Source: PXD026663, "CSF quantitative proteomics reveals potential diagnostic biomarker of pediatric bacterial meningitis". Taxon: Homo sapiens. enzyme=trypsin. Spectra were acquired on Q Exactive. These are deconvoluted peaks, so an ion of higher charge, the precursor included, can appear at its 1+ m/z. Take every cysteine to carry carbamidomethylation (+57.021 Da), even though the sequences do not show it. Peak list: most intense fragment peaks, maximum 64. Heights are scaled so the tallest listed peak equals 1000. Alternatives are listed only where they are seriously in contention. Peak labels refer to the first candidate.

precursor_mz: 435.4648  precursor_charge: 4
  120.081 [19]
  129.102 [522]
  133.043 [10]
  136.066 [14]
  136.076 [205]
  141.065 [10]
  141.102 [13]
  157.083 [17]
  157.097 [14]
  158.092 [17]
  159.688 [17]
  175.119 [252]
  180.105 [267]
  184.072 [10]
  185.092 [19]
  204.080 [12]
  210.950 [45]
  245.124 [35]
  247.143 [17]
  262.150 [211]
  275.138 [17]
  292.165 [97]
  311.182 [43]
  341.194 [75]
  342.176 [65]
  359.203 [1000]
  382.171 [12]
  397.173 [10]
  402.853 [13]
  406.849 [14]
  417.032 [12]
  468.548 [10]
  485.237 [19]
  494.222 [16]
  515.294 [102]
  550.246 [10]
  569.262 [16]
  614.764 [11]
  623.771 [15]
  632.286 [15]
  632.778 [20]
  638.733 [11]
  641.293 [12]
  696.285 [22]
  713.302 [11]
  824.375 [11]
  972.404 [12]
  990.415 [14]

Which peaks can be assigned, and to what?
y1 +R = 175.119 | y2 +S = 262.150 | y3 +P = 359.203 | y3^2+ = 180.105 | y5 +GV = 515.294 | b2 +YK = 292.165 | b4 +SD = 494.222 | b6 +SD = 696.285 | b7 +K = 824.375 | b10^2+ +QQG = 569.262 | b12^2+ +SG = 641.293 | y1-NH3 = 158.092 | y2-NH3 = 245.124 | y3-H2O = 341.194 | y3-NH3 = 342.176 | b2-NH3 = 275.138 | b12-H2O^2+ = 632.286 | b12-NH3^2+ = 632.778 | internal GV-CO = 129.102 | internal GV = 157.097 | internal PS = 185.092 | immonium Y = 136.076

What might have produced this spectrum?
YKSDSDKQQGSGVPSR
Certainty: 98%